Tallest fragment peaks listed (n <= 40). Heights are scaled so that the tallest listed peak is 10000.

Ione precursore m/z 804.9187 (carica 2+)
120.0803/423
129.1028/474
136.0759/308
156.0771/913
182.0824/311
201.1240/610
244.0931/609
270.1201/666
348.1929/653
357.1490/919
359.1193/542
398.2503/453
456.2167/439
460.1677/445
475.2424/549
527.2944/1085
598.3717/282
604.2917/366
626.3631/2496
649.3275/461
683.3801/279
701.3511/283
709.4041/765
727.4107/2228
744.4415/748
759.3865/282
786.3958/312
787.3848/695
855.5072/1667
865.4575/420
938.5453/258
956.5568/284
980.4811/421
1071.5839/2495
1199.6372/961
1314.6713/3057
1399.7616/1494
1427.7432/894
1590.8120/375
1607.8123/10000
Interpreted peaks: 182.0824 (y1 +Y) | 398.2503 (b3 +RLQ) | 527.2944 (b4 +E) | 626.3631 (b5 +V) | 727.4107 (b6 +T) | 855.5072 (b7 +K) | 956.5568 (b8 +T) | 1071.5839 (b9 +D) | 1199.6372 (b10 +Q) | 1314.6713 (b11 +D) | 1427.7432 (b12 +L) | 709.4041 (b6-H2O) | 938.5453 (b8-H2O) | 649.3275 (b11-NH3++) | 598.3717 (a5) | 1399.7616 (a12) | 201.1240 (internal-VT) | 244.0931 (internal-DQ) | 359.1193 (internal-DQD) | 460.1677 (internal-TDQD) | 136.0759 (Y immonium)
Suggested sequence: RLQEVTKTDQDLY [99%]
Elemental formula: C69H113N19O25 | Calculated monoisotopic mass: 1607.8155 Da | Precursor error: +4.6 ppm | Explained intensity: 53% | Bond coverage: 10 of 12 | Measured neutral mass: 1607.823 Da

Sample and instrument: The biological material was derived from Homo sapiens. Take into account that no protease digestion was applied to these peptides. Data were collected on orbitrap.